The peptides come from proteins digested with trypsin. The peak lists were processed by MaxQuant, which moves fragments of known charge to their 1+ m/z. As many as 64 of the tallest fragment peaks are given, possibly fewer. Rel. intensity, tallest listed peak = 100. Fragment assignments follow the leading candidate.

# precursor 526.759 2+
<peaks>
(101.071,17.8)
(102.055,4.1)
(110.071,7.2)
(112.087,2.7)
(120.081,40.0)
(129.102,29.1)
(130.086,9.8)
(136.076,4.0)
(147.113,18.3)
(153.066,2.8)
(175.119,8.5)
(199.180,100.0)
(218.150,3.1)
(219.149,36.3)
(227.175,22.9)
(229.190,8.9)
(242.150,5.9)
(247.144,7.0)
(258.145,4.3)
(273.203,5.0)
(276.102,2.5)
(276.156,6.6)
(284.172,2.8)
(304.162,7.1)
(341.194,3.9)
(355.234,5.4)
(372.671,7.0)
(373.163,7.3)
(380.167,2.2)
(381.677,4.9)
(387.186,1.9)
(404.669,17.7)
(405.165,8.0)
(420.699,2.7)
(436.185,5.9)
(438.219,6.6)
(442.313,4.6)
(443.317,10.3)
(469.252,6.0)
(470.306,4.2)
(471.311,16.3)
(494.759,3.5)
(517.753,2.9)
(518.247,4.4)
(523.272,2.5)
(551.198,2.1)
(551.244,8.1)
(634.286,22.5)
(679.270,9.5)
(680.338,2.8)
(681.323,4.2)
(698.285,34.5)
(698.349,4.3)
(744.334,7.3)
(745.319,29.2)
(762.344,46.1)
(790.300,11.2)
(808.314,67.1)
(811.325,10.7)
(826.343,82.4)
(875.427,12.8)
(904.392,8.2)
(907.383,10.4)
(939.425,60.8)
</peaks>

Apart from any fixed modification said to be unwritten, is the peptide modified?
Yes. Present: oxidation on M4 and oxidation on M5.

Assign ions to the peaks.
y_1 (147.113), y_2 (276.156), y_4 (551.244), y_5 (698.285), y_6 (826.343), y_7 (939.425), b_2 (227.175), b_3 (355.234), y_1-H2O (129.102), y_1-NH3 (130.086), y_2-H2O (258.145), y_3-NH3 (387.186), y_5-CH4SO (634.286), y_6-CH4SO (762.344), y_6-H2O^2 (404.669), y_6-NH3^2 (405.165), y_7-CH4SO (875.427), a_2 (199.180), precursor-CH4SO^2 (494.759), precursor-H2O^2 (517.753), precursor-NH3^2 (518.247), internal-LQ (242.150), internal-QM[Oxidation] (276.102), internal-QM[Oxidation]M[Oxidation]Q (551.198), imm(Q) (101.071), imm(E) (102.055)

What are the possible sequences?
* LLQM[Oxidation]M[Oxidation]QEK, near certain

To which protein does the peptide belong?
DNA replication licensing factor MCM3 (LOC104246985, A0A1U7YDK8, Nicotiana sylvestris), residues 765 to 772; the same sequence is also encoded elsewhere (other genes: 2).

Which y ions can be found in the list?
y1, y2, y4, y5, y6 and y7.

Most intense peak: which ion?
m/z 199.180 corresponds to a_2, i.e. the first 2 residues (LL), charge 1+, minus CO.

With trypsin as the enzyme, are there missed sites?
Missed sites: 0.